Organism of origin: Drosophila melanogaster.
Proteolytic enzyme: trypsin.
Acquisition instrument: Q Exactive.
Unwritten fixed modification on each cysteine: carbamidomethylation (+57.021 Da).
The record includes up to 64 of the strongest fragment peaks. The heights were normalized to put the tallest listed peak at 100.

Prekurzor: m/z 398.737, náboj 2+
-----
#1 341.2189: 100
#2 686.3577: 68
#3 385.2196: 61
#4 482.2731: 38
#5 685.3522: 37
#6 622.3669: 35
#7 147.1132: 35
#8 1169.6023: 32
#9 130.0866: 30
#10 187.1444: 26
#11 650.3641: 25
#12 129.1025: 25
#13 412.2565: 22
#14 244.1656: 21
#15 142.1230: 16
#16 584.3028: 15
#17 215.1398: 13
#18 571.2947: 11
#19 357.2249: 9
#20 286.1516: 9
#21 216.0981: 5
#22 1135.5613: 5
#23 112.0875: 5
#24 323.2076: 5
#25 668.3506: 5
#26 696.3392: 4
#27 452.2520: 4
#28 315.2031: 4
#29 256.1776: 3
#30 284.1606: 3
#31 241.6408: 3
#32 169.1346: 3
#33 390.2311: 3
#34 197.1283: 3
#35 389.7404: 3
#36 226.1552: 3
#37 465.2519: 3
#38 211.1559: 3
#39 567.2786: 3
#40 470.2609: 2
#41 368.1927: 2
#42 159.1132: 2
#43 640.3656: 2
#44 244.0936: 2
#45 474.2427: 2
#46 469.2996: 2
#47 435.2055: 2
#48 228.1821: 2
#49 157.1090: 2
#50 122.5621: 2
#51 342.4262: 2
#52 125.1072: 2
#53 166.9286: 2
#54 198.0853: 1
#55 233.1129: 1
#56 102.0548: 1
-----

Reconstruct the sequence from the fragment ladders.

At charge 2+, a precursor m/z of 398.737 gives a neutral mass of 795.459 Da.

y ions: C-terminus first, starting mass water plus a proton (19.018):
y1 147.1132: +128.0954 = K
y3 315.2031: +168.0899 = a gap (could be A + P, in either order)
y4 412.2565: +97.0534 = P
y6 640.3656: +228.1091 = a gap (could be D + L/I, or E + V, or M + P, in either order)
Spacing between the final y ion and MH+: 156.10 = R

The b ladder begins at 1.007 (a proton) and is read from the N-terminus:
b2 256.1776: +255.1703 = a gap (could be R + V, in either order)
b3 385.2196: +129.0420 = E
b4 482.2731: +97.0535 = P
b6 650.3641: +168.0910 = a gap (could be A + P, in either order)
The whole peptide (MH+ - H2O) lies 128.09 above the last b ion, matching K

Between the cleavages of b 256.1776 and y 640.3656, by the precursor mass: 99.07 = V

The steps fix RVEP{168.0910}K, where a mass stands for residues that they leave open.

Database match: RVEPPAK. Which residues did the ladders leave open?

PA accounts for the 168.0910 gap (calc. 168.090).
Whole peptide: calculated 795.460 Da, measured 795.459.

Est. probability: 99%
What each peak is: 102.0548 is immonium E; 112.0875 is immonium R-NH3; 129.1025 is y_1-H2O; 130.0866 is y_1-NH3; 147.1132 is y_1; 228.1821 is a_2; 241.6408 is b_4²⁺; 256.1776 is b_2; 315.2031 is y_3; 357.2249 is a_3; 368.1927 is b_3-NH3; 385.2196 is b_3; 412.2565 is y_4; 465.2519 is b_4-NH3; 482.2731 is b_4; 622.3669 is a_6; 640.3656 is y_6; 650.3641 is b_6
Apparently also in the isolation window: ITNEPPK/2 at m/z 399.72, with 215.1398 is b_2; 244.1656 is y_2; 341.2189 is y_3; 470.2609 is y_4; 584.3028 is y_5; 685.3522 is y_6